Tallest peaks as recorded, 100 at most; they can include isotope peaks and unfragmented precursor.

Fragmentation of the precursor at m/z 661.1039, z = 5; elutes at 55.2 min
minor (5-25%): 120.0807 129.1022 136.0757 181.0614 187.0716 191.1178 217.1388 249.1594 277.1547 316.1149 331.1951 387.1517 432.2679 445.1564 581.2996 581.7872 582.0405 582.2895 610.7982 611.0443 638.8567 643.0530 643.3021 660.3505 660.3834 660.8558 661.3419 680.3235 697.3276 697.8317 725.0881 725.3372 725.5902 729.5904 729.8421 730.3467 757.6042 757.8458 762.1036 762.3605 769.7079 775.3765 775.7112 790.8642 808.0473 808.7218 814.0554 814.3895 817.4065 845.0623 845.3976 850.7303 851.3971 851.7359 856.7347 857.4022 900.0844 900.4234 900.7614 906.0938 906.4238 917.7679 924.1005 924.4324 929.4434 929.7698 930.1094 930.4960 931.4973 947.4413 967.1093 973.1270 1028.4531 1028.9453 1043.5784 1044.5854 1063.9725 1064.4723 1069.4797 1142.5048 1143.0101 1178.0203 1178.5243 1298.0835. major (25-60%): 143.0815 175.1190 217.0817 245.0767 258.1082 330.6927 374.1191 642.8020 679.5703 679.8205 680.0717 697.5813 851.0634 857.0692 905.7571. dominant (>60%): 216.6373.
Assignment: AADEEAFEDNSEEYIRRDLEGSDIDTRR
Certainty: highly likely, 90%
PTMs: none | Calculated mass: 3300.4767 Da | Mass error: +1.9 ppm | Share of listed intensity explained: 35% | Bonds covered: 11 of 27 | Species: Homo sapiens | Order not shown by the fragments: E8-D9, N10-D18, L19-D23, I24-D25, T26-R27
Assignments: imm F = 120.08, imm Y = 136.08, b2 = 143.08, y1 = 175.12, y3++ = 216.64, y3++ M+1 = 217.14, b3 = 258.11, internal ADE = 316.11, y5++ = 330.69, y5++ M+1 = 331.20, internal DEE = 374.12, b4 = 387.15, y3 = 432.27, internal ADEE = 445.16, y10++ = 581.30, y19+++ = 775.38, y19+++ M+1 = 775.71, y21+++ = 856.73, y21+++ M+1 = 857.07, y21+++ M+2 = 857.40, y22+++ = 905.76, y22+++ M+1 = 906.09, y22+++ M+2 = 906.42, y23+++ = 929.44, y23+++ M+1 = 929.77, y23+++ M+2 = 930.11

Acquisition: The material is from Homo sapiens. Conditions of this sample: clinical group: histologically normal; time: fetal; material: ovary; extract: basic reversed-phase peptide fractionation; method: basic reversed-phase fractionation, LTQ Orbitrap Elite; fraction: 24. Protease used: trypsin. Fragmentation was done with HCD.